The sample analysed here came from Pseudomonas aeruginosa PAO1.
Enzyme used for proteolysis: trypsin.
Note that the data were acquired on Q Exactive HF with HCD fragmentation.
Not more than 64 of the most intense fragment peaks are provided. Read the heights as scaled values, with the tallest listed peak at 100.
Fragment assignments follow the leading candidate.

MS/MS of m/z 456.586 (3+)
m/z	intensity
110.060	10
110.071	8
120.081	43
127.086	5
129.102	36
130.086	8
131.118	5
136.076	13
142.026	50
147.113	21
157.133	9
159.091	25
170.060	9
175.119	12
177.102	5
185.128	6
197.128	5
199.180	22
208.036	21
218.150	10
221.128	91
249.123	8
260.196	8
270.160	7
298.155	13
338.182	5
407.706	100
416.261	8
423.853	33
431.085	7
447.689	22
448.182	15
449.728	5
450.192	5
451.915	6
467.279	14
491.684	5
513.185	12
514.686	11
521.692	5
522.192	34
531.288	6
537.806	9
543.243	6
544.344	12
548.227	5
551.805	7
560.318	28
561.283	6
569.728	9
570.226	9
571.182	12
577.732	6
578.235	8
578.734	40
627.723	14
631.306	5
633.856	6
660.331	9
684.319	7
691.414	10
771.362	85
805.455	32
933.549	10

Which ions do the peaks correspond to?
221.128 (a2+); 120.081 (Imm-F); 129.102 (y1-H2O+); 805.455 (y7+); 560.318 (y9++); 159.091 (Imm-W); 147.113 (y1+); 467.279 (y8++); 544.344 (y5+); 933.549 (y8+); 691.414 (y6+); 130.086 (y1-NH3+); 249.123 (b2+); 260.196 (y2+); 551.805 (y9-NH3++); 633.856 (y10++)

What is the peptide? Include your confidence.
#1 TFWKNFGQVLK (prob. 99%)